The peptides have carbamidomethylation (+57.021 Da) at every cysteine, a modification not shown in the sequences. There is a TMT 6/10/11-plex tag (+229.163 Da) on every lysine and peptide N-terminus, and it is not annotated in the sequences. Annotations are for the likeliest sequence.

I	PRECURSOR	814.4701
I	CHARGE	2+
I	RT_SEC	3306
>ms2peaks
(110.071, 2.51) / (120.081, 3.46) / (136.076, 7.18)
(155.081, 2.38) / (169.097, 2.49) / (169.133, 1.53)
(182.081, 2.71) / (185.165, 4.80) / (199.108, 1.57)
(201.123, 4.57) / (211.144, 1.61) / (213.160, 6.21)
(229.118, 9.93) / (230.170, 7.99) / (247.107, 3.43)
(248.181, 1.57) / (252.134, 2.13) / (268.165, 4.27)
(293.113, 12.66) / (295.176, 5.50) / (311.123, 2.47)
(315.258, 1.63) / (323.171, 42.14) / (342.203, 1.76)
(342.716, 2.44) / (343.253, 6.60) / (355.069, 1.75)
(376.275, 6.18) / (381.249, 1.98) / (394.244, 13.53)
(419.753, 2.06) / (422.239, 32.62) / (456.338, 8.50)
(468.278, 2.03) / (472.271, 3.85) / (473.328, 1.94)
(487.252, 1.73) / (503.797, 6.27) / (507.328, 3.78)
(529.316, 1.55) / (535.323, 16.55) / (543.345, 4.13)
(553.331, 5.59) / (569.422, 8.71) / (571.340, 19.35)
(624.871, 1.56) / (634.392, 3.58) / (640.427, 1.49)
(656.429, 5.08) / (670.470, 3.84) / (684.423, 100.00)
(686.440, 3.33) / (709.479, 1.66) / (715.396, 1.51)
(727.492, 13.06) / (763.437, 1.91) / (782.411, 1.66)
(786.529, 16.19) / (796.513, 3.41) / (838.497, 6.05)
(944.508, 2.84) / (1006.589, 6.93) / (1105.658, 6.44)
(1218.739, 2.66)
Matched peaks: 182.08 -> y1 +Y; 311.12 -> y2 +E; 944.51 -> y9; 472.27 -> b3 +AGN; 571.34 -> b4 +V; 684.42 -> b5 +I; 838.50 -> b7 +PG; 1006.59 -> b9 +PA; 1105.66 -> b10 +V; 1218.74 -> b11 +L; 293.11 -> y2-H2O; 553.33 -> b4-H2O; 543.35 -> a4; 656.43 -> a5; 252.13 -> internal-PGP; 268.17 -> internal-IPG; 323.17 -> internal-PGPA; 342.20 -> internal-LVE; 381.25 -> internal-PAVL; 422.24 -> internal-PGPAV; 535.32 -> internal-PGPAVL; 136.08 -> Y immonium; 230.17 -> cleaved tag
Shortlist:
- AGNVIPGPAVLVEY: confident, 99%
PTMs: only the fixed ones
Theoretical neutral mass: 1626.9184 Da
Explained intensity: 63%
Bond coverage: 9 of 13
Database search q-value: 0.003
Neutral mass: 1626.926 Da
Order not shown by the fragments: A1-N3, P6-G7, P8-A9

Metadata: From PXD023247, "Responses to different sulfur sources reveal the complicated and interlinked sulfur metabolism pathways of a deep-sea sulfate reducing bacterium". Species sampled: Oceanidesulfovibrio marinus. Cells lysed by sonication in 8 M urea; reduced, alkylated, trypsin digested; TMT labelled, pooled; high-pH reverse-phase fractionation; nanoLC-MS/MS on Q Exactive Plus, NSI positive mode, data-dependent acquisition. Recorded for this sample: run type: fraction series; strain: CS1; material: cells. For digestion, trypsin was used. Mass spectrometer: Q Exactive Plus. Fragmentation method: HCD.